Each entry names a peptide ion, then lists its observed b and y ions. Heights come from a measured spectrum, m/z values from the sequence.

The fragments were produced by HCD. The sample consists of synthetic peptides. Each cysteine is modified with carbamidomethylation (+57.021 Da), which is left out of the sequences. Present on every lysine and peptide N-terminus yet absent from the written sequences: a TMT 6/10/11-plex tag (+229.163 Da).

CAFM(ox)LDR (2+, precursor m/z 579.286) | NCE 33
* [608.306,0.25] <b3>
* [461.238,0.12] <b2>
* [390.201,0.12] <b1>
* [175.119,1.00] <y1>

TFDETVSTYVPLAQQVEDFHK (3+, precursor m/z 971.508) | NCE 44
* [1330.695,0.04] <y9>
* [1273.615,0.05] <b9>
* [1110.552,0.10] <b8>
* [1009.504,0.22] <b7>
* [1003.541,0.08] <y6>
* [922.472,0.31] <b6>
* [904.473,0.18] <y5>
* [823.404,1.00] <b5>
* [775.430,0.10] <y4>
* [722.356,0.85] <b4>
* [660.403,0.27] <y3>
* [593.313,0.83] <b3>
* [513.335,0.42] <y2>
* [478.286,0.15] <b2>
* [376.276,0.79] <y1>
* [331.218,0.21] <b1>
* [257.171,0.07] <y2^2>

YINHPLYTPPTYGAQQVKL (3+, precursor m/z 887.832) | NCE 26
* [1531.868,0.04] <y12>
* [1430.820,0.19] <y11>
* [1333.768,0.09] <y10>
* [1236.715,0.02] <y9>
* [1231.667,0.14] <b8>
* [1135.667,0.03] <y8>
* [1130.620,0.05] <b7>
* [1087.068,0.02] <b17^2>
* [1037.533,0.02] <b16^2>
* [972.604,0.11] <y7>
* [967.556,0.03] <b6>
* [953.038,0.03] <y15^2>
* [915.582,0.03] <y6>
* [909.475,0.04] <b14^2>
* [766.438,0.04] <y12^2>
* [763.914,0.02] <b11^2>
* [757.419,0.25] <b4>
* [715.914,1.00] <y11^2>
* [667.388,0.04] <y10^2>
* [664.864,0.06] <b9^2>
* [620.361,0.05] <b3>
* [616.337,0.20] <b8^2>
* [588.428,0.04] <y3>
* [565.813,0.21] <b7^2>
* [506.318,0.02] <b2>
* [489.360,0.09] <y2>
* [484.282,0.22] <b6^2>
* [427.740,0.04] <b5^2>
* [379.213,0.11] <b4^2>

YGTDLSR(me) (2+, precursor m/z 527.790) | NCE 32
* [866.446,0.21] <b6>
* [779.414,0.19] <b5>
* [666.330,1.00] <b4>
* [662.347,0.19] <y6>
* [551.303,0.06] <b3>
* [504.278,0.04] <y4>
* [450.255,0.06] <b2>
* [393.234,0.15] <b1>
* [389.251,0.96] <y3>
* [276.167,0.04] <y2>
* [189.135,0.70] <y1>

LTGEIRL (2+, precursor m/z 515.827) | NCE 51
* [688.399,0.10] <y6>
* [630.366,0.63] <b4>
* [587.351,0.05] <y5>
* [501.323,0.62] <b3>
* [444.302,0.31] <b2>
* [401.287,0.25] <y3>
* [343.254,0.46] <b1>
* [288.203,1.00] <y2>
* [132.102,0.04] <y1>

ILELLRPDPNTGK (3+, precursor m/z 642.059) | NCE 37
* [1179.730,0.02] <b8>
* [957.520,0.04] <y7>
* [811.549,0.03] <b5>
* [791.462,0.07] <y12^2>
* [746.440,0.14] <b11^2>
* [745.441,0.54] <y5>
* [734.920,0.02] <y11^2>
* [698.465,0.07] <b4>
* [670.398,0.03] <y10^2>
* [648.388,0.02] <y4>
* [590.369,1.00] <b8^2>
* [585.381,0.07] <b3>
* [534.345,0.04] <y3>
* [484.329,0.07] <b6^2>
* [456.338,0.02] <b2>
* [433.297,0.04] <y2>
* [376.276,0.02] <y1>
* [373.224,0.02] <y5^2>
* [343.254,0.06] <b1>

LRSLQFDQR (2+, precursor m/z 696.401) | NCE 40
* [1089.625,0.41] <b7>
* [974.598,0.03] <b6>
* [893.448,0.07] <y7>
* [827.530,0.05] <b5>
* [806.416,0.03] <y6>
* [699.471,0.06] <b4>
* [693.331,0.02] <y5>
* [609.346,0.04] <b8^2>
* [586.387,0.01] <b3>
* [565.273,0.02] <y4>
* [545.316,0.27] <b7^2>
* [499.355,0.05] <b2>
* [487.803,0.02] <b6^2>
* [418.204,0.02] <y3>
* [414.269,0.05] <b5^2>
* [343.254,0.08] <b1>
* [303.178,1.00] <y2>
* [175.119,0.37] <y1>

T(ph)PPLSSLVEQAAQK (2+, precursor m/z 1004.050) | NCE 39
* [1596.916,0.22] <y13>
* [1499.863,0.10] <y12>
* [1402.810,0.04] <y11>
* [1289.726,0.10] <y10>
* [1202.694,0.10] <y9>
* [1115.662,0.07] <y8>
* [1002.578,0.14] <y7>
* [903.510,0.26] <y6>
* [798.962,0.17] <y13^2>
* [774.467,0.22] <y5>
* [718.374,0.04] <b4>
* [646.409,0.29] <y4>
* [575.371,0.38] <y3>
* [504.334,0.32] <y2>
* [411.184,1.00] <b1>
* [376.276,0.53] <y1>

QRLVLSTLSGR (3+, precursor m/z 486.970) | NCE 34
* [945.573,0.10] <y9>
* [832.489,0.18] <y8>
* [733.420,0.46] <y7>
* [642.896,0.31] <b10^2>
* [620.336,1.00] <y6>
* [614.385,0.24] <b9^2>
* [570.869,0.40] <b8^2>
* [533.304,0.41] <y5>
* [514.330,0.55] <b2>
* [473.290,0.32] <y9^2>
* [463.803,0.19] <b6^2>
* [432.257,0.35] <y4>
* [420.287,0.20] <b5^2>
* [367.214,0.03] <y7^2>
* [363.745,0.24] <b4^2>
* [358.229,0.15] <b1>
* [319.172,0.32] <y3>
* [314.211,0.14] <b3^2>
* [257.669,0.71] <b2^2>
* [232.140,0.08] <y2>
* [175.119,0.53] <y1>

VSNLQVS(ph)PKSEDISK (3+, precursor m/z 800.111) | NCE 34
* [911.971,0.03] <b12^2>
* [907.493,0.07] <y6>
* [870.525,0.04] <b6>
* [854.458,0.01] <b11^2>
* [820.461,0.03] <y5>
* [771.456,0.13] <b5>
* [764.905,0.02] <y9^2>
* [746.420,0.03] <b9^2>
* [691.419,0.05] <y4>
* [681.406,1.00] <y8^2>
* [643.398,0.08] <b4>
* [632.879,0.02] <y7^2>
* [576.392,0.19] <y3>
* [530.314,0.07] <b3>
* [463.308,0.09] <y2>
* [416.271,0.04] <b2>
* [376.276,0.07] <y1>
* [329.239,0.12] <b1>

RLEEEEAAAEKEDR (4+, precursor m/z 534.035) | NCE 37
* [1228.637,0.01] <b9>
* [1157.600,0.02] <b8>
* [1086.563,0.03] <b7>
* [1015.526,0.04] <b6>
* [886.483,0.02] <b5>
* [874.431,0.04] <y13^2>
* [817.889,0.02] <y12^2>
* [757.441,0.02] <b4>
* [753.368,0.10] <y11^2>
* [688.846,0.19] <y10^2>
* [679.344,0.15] <b10^2>
* [653.674,0.82] <b13^3>
* [628.398,0.02] <b3>
* [624.325,0.33] <y9^2>
* [615.332,0.70] <b12^3>
* [614.822,0.21] <b9^2>
* [579.304,0.47] <b8^2>
* [572.317,0.28] <b11^3>
* [559.804,0.55] <y8^2>
* [543.785,0.51] <b7^2>
* [524.285,0.42] <y7^2>
* [508.267,0.56] <b6^2>
* [488.767,0.28] <y6^2>
* [453.248,0.11] <y5^2>
* [443.745,0.28] <b5^2>
* [419.188,0.04] <y3>
* [388.727,0.24] <y4^2>
* [386.271,0.02] <b1>
* [379.224,0.22] <b4^2>
* [314.703,0.24] <b3^2>
* [290.146,0.54] <y2>
* [250.181,0.02] <b2^2>
* [193.639,0.11] <b1^2>
* [175.119,1.00] <y1>

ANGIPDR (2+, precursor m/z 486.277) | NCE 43
* [797.435,0.09] <b6>
* [671.347,0.06] <y6>
* [585.356,0.25] <b4>
* [500.283,0.03] <y4>
* [472.272,0.80] <b3>
* [415.250,0.18] <b2>
* [387.199,0.22] <y3>
* [301.207,0.14] <b1>
* [290.146,0.02] <y2>
* [175.119,1.00] <y1>